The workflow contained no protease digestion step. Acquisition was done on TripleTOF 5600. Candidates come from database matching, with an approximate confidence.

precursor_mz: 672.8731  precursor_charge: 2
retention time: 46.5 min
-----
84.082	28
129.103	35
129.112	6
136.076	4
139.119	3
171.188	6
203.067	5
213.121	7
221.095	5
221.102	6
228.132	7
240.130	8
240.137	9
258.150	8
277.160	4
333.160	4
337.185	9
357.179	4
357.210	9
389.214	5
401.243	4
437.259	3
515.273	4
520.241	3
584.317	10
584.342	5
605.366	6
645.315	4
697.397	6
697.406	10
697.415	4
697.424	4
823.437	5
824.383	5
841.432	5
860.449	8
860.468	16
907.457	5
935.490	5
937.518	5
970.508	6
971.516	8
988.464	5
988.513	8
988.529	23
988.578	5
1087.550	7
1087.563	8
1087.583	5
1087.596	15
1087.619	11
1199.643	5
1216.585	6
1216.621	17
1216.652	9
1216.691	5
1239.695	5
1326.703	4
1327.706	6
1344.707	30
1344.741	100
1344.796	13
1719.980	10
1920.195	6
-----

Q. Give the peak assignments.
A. immonium K-NH3 = 84.082 | immonium R = 129.112 | immonium Y = 136.076 | b(2)-H2O = 240.137 | b(2) = 258.150 | internal EVQ = 357.179 | b(3) = 357.210 | internal EVQY = 520.241 | y(4) = 584.317 | y(5) = 697.406 | y(6) = 860.468 | b(7)-NH3 = 907.457 | y(7)-NH3 = 971.516 | y(7) = 988.529 | y(8) = 1087.596 | y(9) = 1216.621 | prec = 1344.741

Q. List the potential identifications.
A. KEVQYLYRVF (0.99)